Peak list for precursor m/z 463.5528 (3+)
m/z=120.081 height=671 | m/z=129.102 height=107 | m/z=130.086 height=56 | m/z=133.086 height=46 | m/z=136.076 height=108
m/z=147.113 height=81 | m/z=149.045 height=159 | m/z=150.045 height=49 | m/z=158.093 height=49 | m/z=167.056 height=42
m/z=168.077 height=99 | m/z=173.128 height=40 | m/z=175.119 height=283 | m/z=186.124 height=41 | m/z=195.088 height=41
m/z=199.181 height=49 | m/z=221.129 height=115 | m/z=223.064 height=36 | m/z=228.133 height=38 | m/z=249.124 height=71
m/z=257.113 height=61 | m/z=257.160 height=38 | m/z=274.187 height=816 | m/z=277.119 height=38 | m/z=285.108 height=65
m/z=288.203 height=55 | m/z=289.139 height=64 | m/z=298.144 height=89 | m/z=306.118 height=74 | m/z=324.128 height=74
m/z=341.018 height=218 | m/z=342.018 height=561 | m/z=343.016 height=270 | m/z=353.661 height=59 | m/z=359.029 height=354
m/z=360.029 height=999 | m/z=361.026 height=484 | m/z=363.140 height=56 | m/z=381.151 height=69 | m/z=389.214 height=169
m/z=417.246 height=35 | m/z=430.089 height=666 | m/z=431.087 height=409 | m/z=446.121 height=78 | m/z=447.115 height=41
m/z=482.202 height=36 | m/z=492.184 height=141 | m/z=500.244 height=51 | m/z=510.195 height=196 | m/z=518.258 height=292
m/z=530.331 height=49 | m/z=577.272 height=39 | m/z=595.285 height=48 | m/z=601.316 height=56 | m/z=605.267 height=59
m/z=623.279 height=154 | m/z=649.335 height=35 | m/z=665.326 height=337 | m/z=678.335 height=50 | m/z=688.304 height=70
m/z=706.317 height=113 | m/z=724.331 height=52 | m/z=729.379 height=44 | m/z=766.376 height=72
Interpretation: EGHGEITFEDVR
Assignment confidence: near certain
Elemental formula: C59H89N17O22
Theoretical neutral mass: 1387.6368 Da
Precursor error: -0.2 ppm
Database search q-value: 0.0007
Precursor neutral mass: 1387.637 Da
Residues whose order the peaks leave open: E1-H3
Assigned peaks:
* 120.08 = imm. F
* 158.09 = y1-NH3
* 175.12 = y1
* 257.16 = y2-NH3
* 274.19 = y2
* 306.12 = b3-H2O
* 324.13 = b3
* 353.66 = b7-H2O^2+
* 363.14 = b4-H2O
* 381.15 = b4
* 389.21 = y3
* 482.20 = a5
* 492.18 = b5-H2O
* 500.24 = y4-H2O
* 510.20 = b5
* 518.26 = y4
* 595.29 = a6
* 605.27 = b6-H2O
* 623.28 = b6
* 665.33 = y5
* 706.32 = b7-H2O
* 724.33 = b7
* 766.38 = y6

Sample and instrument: The digest was prepared with trypsin. Acquired on Q Exactive HF with HCD.